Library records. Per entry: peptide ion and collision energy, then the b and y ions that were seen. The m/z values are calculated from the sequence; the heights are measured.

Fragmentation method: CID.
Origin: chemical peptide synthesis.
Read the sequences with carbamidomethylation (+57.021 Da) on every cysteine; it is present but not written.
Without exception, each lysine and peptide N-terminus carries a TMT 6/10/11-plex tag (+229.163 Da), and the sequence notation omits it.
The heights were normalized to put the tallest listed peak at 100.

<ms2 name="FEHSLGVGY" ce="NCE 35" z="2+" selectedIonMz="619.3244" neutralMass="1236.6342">
<mz>239.103 338.171 365.690 377.239 395.193 422.232 450.742 500.277 506.281 508.277 528.787 595.309 643.340 730.372 843.456 900.478 999.546</mz>
<height>5 3 8 2 4 12 100 70 4 4 70 4 9 9 15 8 2</height>
<label>"y2" "y3" "b4++" "b1" "y4" "b5++" "b6++" "b7++" "b2" "y5" "b8++" "y6" "b3" "b4" "b5" "b6" "b7"</label>
</ms2>

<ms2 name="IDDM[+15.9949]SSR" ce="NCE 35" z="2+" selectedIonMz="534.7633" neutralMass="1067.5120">
<mz>458.281 496.218 573.308 611.245 894.408</mz>
<height>50 60 100 30 10</height>
<label>"b2" "y4" "b3" "y5" "b6"</label>
</ms2>

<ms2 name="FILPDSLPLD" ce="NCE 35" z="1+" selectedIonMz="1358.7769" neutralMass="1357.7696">
<mz>490.323 603.407 700.460 756.377 815.486 869.461 902.518 1015.603 1112.655 1225.739</mz>
<height>16 40 1 6 43 4 31 100 3 20</height>
<label>"b2" "b3" "b4" "y7" "b5" "y8" "b6" "b7" "b8" "b9"</label>
</ms2>

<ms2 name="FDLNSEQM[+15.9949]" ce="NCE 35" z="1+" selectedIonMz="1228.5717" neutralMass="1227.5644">
<mz>377.239 492.266 605.350 719.393 737.313 806.425 852.340 935.467 1063.526</mz>
<height>3 34 13 28 2 21 2 68 100</height>
<label>"b1" "b2" "b3" "b4" "y6" "b5" "y7" "b6" "b7"</label>
</ms2>

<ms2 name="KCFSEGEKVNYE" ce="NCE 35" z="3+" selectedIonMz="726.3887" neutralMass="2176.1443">
<mz>294.218 311.124 374.233 447.767 491.283 524.235 555.805 584.315 587.428 648.837 715.854 827.466 877.000 881.493 934.021 981.559 1010.536 1015.553 1067.557 1110.602 1196.600 1283.632 1296.666 1430.700</mz>
<height>4 4 11 19 15 2 57 9 6 49 6 23 34 19 21 2 100 2 34 6 6 6 4 2</height>
<label>"b1++" "y2" "b2++" "b3++" "b4++" "y4" "b5++" "b6++" "b1" "b7++" "y10++" "b8++" "b9++" "y5" "b10++" "b4" "y6" "b11++" "y7" "b5" "y8" "y9" "b7" "y10"</label>
</ms2>

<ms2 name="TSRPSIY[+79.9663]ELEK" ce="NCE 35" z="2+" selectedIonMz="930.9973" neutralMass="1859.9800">
<mz>331.218 376.276 418.250 505.318 574.351 618.402 644.325 671.404 678.842 722.376 743.363 747.445 758.436 765.892 871.520 990.475 1103.559 1114.550 1190.591 1243.592 1287.644 1356.676 1443.745 1485.719 1530.777</mz>
<height>6 58 4 14 77 39 3 3 2 6 11 10 7 18 13 11 11 9 21 34 100 13 4 47 2</height>
<label>"b1" "y1" "b2" "y2" "b3" "y3" "y8++" "b4" "b9++" "y9++" "b10++" "y4" "b5" "y10++" "b6" "y5" "y6" "b7" "y7" "b8" "y8" "b9" "y9" "b10" "y10"</label>
</ms2>

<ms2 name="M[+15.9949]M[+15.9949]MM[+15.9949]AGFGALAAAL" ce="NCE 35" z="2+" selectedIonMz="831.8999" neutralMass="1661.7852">
<mz>733.424 802.317 873.354 1077.444 1205.502 1318.587</mz>
<height>50 100 50 100 100 100</height>
<label>"y8" "b4" "b5" "b7" "b9" "b10"</label>
</ms2>

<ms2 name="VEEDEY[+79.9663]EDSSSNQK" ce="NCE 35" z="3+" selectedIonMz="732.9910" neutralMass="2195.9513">
<mz>252.671 309.692 329.239 353.208 376.276 396.724 440.240 458.281 497.754 504.334 562.275 587.324 618.377 683.790 702.351 705.409 748.311 792.441 805.825 831.393 870.346 879.473 934.867 994.500 1074.423 1123.543 1203.466 1318.493 1405.525 1492.557</mz>
<height>3 4 5 7 81 13 7 11 11 54 15 24 46 85 85 100 8 14 4 29 6 8 9 7 41 3 21 19 11 6</height>
<label>"y2++" "y3++" "b1" "y4++" "y1" "y5++" "y6++" "b2" "y7++" "y2" "y8++" "b3" "y3" "y9++" "b4" "y4" "y10++" "y5" "y11++" "b5" "y12++" "y6" "y13++" "y7" "b6" "y8" "b7" "b8" "b9" "b10"</label>
</ms2>

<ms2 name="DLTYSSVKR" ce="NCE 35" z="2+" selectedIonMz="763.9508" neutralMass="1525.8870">
<mz>345.197 458.281 484.790 532.377 535.314 559.329 591.856 631.445 676.895 718.477 722.392 805.509 809.424 896.456 968.573 995.525 1069.620 1182.704 1352.783</mz>
<height>11 12 2 4 3 8 100 6 24 8 14 8 2 2 13 4 12 15 19</height>
<label>"b1" "b2" "y6++" "y2" "y7++" "b3" "y8++" "y3" "b8++" "y4" "b4" "y5" "b5" "b6" "y6" "b7" "y7" "y8" "b8"</label>
</ms2>